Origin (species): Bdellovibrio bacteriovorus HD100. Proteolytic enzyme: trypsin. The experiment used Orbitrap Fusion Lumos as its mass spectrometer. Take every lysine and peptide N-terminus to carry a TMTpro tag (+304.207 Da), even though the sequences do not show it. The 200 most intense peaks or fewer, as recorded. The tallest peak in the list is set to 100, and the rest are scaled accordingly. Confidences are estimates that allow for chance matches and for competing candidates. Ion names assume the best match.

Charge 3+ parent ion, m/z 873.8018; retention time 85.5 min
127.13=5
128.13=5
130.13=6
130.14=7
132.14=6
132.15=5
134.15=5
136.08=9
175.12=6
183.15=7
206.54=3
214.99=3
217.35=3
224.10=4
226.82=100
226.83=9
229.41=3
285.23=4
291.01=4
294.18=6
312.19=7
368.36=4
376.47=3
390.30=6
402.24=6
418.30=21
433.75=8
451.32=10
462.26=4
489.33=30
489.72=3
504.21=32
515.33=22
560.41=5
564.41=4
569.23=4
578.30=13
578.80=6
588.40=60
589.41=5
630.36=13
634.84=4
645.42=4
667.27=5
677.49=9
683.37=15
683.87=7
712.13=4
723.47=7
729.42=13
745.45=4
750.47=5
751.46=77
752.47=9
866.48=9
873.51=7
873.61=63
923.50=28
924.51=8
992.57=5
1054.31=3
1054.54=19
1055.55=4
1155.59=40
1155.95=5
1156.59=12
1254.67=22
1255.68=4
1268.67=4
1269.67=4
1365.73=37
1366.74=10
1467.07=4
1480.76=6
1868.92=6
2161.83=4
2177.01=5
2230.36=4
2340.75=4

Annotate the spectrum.
| m/z | ion |
|---|---|
| 175.12 | y1 |
| 402.24 | y3 |
| 515.33 | y4 |
| 630.36 | y5 |
| 729.42 | y6 |
| 866.48 | y7 |
| 433.75 | y7++ |
| 923.50 | y8 |
| 462.26 | y8++ |
| 1054.54 | y9 |
| 1155.59 | y10 |
| 578.30 | y10++ |
| 1268.67 | y11 |
| 634.84 | y11++ |
| 1365.73 | y12 |
| 683.37 | y12++ |
| 1480.76 | y13 |
| 1868.92 | y17 |
| 418.30 | b1 |
| 489.33 | b2 |
| 588.40 | b3 |
| 751.46 | b4 |
| 992.57 | b7 |
| 1254.67 | b9 |
| 390.30 | a1 |
| 560.41 | a3 |
| 723.47 | a4 |
| 294.18 | int. PIT-H2O |
| 312.19 | int. PIT |
| 504.21 | int. PGSFD |
| 136.08 | Imm-Y |
| 127.13 | tag reporter |
| 128.13 | tag reporter |
| 130.13 | tag reporter |
| 130.14 | tag reporter |
| 132.14 | tag reporter |
| 132.15 | tag reporter |
| 134.15 | tag reporter |
| 578.80 | y10++ iso1 |
| 589.41 | b3 iso1 |
| 683.87 | y12++ iso1 |
| 752.47 | b4 iso1 |
| 924.51 | y8 iso1 |
| 1156.59 | y10 iso1 |
| 1255.68 | b9 iso1 |
| 1269.67 | y11 iso1 |
| 1366.74 | y12 iso1 |

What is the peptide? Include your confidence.
IAVYPGSFDPITMGHVDIINR, near certain, 99%

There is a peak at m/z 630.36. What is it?
The ion y5 accounts for m/z 630.36: the last 5 residues (DIINR), charge 1+.

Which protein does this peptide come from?
Phosphopantetheine adenylyltransferase (coaD, Q6MQ60), residues 4 to 24.

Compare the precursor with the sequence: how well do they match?
The computed m/z is 873.8023; the error is therefore -0.6 ppm.